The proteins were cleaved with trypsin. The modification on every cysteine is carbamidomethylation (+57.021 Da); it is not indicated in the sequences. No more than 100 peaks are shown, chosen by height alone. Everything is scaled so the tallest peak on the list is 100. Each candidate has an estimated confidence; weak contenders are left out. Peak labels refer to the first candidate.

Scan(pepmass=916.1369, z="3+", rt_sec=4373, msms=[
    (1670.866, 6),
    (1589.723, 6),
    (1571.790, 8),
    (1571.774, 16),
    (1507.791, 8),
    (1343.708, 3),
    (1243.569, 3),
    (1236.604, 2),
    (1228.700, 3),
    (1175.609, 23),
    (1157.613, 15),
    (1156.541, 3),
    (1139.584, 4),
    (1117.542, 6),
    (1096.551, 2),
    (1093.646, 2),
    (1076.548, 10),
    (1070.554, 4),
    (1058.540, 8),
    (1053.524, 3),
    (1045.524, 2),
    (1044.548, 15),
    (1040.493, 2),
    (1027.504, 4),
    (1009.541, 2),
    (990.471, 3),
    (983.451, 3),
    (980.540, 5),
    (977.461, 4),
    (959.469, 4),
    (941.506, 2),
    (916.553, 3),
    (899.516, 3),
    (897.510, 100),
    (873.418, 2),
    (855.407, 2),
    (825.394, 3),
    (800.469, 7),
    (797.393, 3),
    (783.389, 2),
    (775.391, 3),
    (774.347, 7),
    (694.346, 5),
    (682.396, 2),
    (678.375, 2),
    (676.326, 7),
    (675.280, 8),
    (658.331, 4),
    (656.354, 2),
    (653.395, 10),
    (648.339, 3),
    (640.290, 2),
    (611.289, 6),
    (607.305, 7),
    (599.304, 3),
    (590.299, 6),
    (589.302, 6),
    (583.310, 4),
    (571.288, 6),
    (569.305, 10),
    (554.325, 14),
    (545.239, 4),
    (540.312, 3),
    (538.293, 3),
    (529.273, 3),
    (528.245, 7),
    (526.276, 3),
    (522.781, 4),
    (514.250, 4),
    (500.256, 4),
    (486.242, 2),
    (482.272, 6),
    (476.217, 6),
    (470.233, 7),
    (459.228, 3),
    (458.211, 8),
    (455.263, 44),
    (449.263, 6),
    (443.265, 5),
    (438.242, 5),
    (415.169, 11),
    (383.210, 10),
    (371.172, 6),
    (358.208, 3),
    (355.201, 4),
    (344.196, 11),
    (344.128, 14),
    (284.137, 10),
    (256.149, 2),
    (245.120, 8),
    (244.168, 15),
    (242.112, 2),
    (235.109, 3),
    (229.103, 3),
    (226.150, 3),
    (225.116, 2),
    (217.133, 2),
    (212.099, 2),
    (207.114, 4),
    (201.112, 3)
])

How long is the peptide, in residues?
The peptide has 25 residues.

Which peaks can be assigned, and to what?
244.168 = y2; 358.208 = y3; 455.263 = y4; 554.325 = y5; 653.395 = y6; 800.469 = y7; 897.510 = y8; 449.263 = y8 2+; 1044.548 = y9; 522.781 = y9 2+; 1343.708 = y12; 1571.790 = y14; 1670.866 = y15; 1070.554 = y19 2+; 235.109 = b2; 607.305 = b6; 694.346 = b7; 977.461 = b9; 1076.548 = b10; 1175.609 = b11; 438.242 = y4-NH3; 1093.646 = y10-CH4SO; 1507.791 = y14-CH4SO; 476.217 = b5-H2O; 589.302 = b6-H2O; 676.326 = b7-H2O; 959.469 = b9-H2O; 1058.540 = b10-H2O; 1157.613 = b11-H2O; 1571.774 = b15-H2O; 207.114 = a2; 284.137 = internal-PW; 344.128 = internal-PMD; 344.196 = internal-PFV; 371.172 = internal-SPW; 383.210 = internal-PWV; 443.265 = internal-PFVV; 528.245 = internal-PMDAL; 675.280 = internal-PMDALM(ox)

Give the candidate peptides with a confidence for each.
SFGTTISPWVVPMDALM(ox)PFVVPNPK, very strong, 99%

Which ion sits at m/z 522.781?
For m/z 522.781, the assignment is y9 2+: the last 9 residues (MPFVVPNPK), charge 2+.

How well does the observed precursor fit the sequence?
The mass error is -0.8 ppm, as the calculated m/z is 916.1376.

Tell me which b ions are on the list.
b2, b6, b7, b9, b10 and b11.

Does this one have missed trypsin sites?
None present.